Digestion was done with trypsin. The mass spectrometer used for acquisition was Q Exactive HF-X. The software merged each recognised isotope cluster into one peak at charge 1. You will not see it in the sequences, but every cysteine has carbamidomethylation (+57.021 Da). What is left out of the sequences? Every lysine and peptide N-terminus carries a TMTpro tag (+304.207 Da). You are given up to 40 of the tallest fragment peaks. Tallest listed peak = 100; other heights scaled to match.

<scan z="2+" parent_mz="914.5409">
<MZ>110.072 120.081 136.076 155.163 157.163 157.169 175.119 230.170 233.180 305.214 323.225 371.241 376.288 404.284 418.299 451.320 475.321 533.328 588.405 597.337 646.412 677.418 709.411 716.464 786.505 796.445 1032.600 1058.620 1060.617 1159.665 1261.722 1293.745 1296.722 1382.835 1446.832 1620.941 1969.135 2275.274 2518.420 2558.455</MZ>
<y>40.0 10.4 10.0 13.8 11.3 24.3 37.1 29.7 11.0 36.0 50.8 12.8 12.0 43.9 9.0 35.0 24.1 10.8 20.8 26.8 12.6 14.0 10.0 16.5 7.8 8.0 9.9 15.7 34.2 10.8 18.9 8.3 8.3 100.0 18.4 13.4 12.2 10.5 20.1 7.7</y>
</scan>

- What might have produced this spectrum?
  VELVFSATPEK, very strong

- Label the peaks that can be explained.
  120.081 imm F; 305.214 whole tag; 376.288 a1; 404.284 b1; 451.320 y1; 533.328 b2; 646.412 b3; 677.418 y3; 1032.600 b7-H2O

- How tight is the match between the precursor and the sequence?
  Calculated m/z 914.5392 implies an error of +1.8 ppm.